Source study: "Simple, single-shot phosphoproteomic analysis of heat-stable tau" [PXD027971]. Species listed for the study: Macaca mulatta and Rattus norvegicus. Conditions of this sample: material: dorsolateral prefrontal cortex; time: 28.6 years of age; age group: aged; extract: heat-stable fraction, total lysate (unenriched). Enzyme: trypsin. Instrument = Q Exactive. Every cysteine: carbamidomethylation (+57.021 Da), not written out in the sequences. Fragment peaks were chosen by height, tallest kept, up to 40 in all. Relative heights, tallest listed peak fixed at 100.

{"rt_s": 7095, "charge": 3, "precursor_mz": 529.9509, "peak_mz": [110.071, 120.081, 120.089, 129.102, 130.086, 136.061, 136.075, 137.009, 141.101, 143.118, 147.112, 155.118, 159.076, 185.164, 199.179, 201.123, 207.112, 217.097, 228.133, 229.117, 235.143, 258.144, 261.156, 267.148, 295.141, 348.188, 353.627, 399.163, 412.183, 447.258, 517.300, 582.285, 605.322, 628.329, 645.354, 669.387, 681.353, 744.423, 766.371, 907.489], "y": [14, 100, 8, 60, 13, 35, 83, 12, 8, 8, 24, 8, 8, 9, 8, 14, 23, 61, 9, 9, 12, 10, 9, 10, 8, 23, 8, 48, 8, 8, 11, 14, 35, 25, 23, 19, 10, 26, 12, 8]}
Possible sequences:
  GPQEVAVYVQELQK - 0.50
  GPQEVAVYVQEIQK - 0.50
Neutral mass: 1586.831 Da
Explained peaks, assuming the first:
147.112  y1
517.300  y4
645.354  y5
744.423  y6
907.489  y7
412.183  b4
582.285  b6
681.353  b7
129.102  y1-H2O
130.086  y1-NH3
258.144  y2-NH3
628.329  y5-NH3
136.075  imm Y